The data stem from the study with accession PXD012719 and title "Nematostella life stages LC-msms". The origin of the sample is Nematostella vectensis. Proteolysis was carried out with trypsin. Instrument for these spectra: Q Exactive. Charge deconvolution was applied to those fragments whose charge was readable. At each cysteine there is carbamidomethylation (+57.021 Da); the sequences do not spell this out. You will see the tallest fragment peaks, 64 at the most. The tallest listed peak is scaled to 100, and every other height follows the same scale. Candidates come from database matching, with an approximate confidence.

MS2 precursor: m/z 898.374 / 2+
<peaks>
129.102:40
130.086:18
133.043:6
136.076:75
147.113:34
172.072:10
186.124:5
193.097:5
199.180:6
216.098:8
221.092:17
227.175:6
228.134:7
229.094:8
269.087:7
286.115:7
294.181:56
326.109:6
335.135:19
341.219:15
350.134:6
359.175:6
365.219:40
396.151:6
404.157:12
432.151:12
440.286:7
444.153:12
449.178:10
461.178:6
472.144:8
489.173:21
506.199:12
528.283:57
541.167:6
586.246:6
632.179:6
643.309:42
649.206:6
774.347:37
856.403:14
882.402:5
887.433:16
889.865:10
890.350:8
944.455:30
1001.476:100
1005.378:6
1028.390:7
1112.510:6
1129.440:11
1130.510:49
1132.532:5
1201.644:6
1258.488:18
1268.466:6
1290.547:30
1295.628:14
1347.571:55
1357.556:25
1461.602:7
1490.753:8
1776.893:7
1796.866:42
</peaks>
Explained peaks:
  147.11 y1
  294.18 y2
  365.22 y3
  528.28 y4
  643.31 y5
  774.35 y6
  887.43 y7
  944.46 y8
  1001.48 y9
  1130.51 y10
  1290.55 y11
  1347.57 y12
  1461.60 y13
  221.09 b2
  335.14 b3
  449.18 b4
  506.20 b5
  1268.47 b12
  129.10 y1-H2O
  130.09 y1-NH3
  1112.51 y10-H2O
  432.15 b4-NH3
  489.17 b5-NH3
  649.21 b6-NH3
  1005.38 b10-NH3
  193.10 a2
  889.87 prec-NH3++
  172.07 int. GN
  228.13 int. GGL
  229.09 int. NN
  286.12 int. GNN
  350.13 int. DYA
  359.18 int. GGLM
  133.04 imm. C(cam)
  136.08 imm. Y
Plausible peptides:
- YGNNGCEGGLMDYAFK (prob. 99%)
PTMs: only the fixed ones | Elemental formula: C77H110N20O26S2 | Theoretical neutral mass: 1794.7342 Da | Matched intensity: 75% | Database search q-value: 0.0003 | From protein: Cathepsin L (NEMVEDRAFT_v1g180651, A7RPY5) | Location: 168-183 | Observed mass: 1794.733 Da | Residues whose order the peaks leave open: Y1-G2